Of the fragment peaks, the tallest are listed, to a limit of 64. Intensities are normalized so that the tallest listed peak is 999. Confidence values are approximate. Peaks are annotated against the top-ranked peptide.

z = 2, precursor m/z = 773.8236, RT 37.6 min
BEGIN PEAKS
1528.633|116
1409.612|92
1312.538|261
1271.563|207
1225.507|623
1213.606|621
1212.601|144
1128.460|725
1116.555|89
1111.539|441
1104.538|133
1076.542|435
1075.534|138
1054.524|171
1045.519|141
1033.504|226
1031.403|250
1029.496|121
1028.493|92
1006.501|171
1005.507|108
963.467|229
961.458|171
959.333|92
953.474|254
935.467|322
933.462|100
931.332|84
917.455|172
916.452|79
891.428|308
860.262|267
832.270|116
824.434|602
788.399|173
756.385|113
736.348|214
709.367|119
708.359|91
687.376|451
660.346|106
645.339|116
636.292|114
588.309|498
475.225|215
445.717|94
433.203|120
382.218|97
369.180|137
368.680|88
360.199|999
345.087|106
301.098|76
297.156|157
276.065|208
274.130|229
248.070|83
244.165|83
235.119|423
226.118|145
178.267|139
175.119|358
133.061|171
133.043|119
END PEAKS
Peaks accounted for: 360.20 [y3], 824.43 [y7], 588.31 [y5], 687.38 [y6], 1111.54 [y10], 175.12 [y1], 935.47 [y8-H2O], 860.26 [b7], 953.47 [y8], 475.23 [y4], 276.07 [b2], 1271.56 [y11], 1054.52 [y9], 133.04 [immonium C(cam)], 832.27 [a7], 636.29 [y11^2], 959.33 [b8], 931.33 [a8], 248.07 [a2]
Shortlist:
1. DC(+57.02)C(+57.02)GTEHVIDGQR (near certain)
Mods: carbamidomethylation on C2 and carbamidomethylation on C3
Calculated mass: 1545.6300 Da
Backbone bonds with an ion: 10 of 12
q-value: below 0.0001
Protein match: Alpha-carbonic anhydrase domain-containing protein (g.42335, A0A1B6GWV9)
Measured neutral mass: 1545.633 Da
Order not fixed by the main ion series: D1-C2, G11-Q12

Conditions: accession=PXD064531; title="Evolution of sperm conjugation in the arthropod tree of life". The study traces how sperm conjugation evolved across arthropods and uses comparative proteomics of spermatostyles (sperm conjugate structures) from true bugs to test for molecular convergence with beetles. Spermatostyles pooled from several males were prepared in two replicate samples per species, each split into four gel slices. Recorded for this sample: organism: Cuerna striata; material: spermatostyles (pooled from several males); extract: SDS-PAGE gel slice, in-gel tryptic digest; fraction: gel slice 2. The proteins underwent trypsin digestion. Mass spectrometer: Orbitrap Fusion Lumos.